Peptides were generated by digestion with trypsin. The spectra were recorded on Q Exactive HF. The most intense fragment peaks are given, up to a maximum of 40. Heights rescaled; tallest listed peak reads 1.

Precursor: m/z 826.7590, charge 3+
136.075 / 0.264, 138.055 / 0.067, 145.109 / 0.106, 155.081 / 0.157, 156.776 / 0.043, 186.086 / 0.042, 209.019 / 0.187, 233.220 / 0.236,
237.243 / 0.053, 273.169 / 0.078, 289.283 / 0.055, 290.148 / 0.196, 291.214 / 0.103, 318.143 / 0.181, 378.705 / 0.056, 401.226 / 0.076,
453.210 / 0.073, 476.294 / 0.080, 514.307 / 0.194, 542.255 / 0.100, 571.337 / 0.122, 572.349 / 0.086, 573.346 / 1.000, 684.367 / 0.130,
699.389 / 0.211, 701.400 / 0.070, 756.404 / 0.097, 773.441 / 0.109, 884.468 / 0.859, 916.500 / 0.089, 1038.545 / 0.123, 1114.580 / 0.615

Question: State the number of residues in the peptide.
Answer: 20 residues in total.

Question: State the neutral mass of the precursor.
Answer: Computed: 2477.255 Da. Method: (m/z − 1.00728) × 3.

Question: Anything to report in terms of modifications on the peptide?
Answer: Yes, record an iTRAQ 4-plex tag on the N-terminus and an iTRAQ 4-plex tag on K20.

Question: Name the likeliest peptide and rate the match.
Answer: [+144.1021]-QQLGQGQPGYYPTSQQPGQK[+144.1021] (0.99)

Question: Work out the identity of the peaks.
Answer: 136.08: immonium Y, 145.11: cleaved tag, 155.08: PG internal, 186.09: GQ internal, 273.17: b1, 291.21: y1, 318.14: PGY internal, 401.23: b2, 476.29: y3, 514.31: b3, 542.26: PTSQQ internal, 571.34: b4, 573.35: y4, 684.37: y5-NH3, 699.39: b5, 701.40: y5, 756.40: b6, 884.47: b7, 916.50: y7, 1038.55: b9, 1114.58: y9

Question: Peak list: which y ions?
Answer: y1, y3, y4, y5, y7 and y9.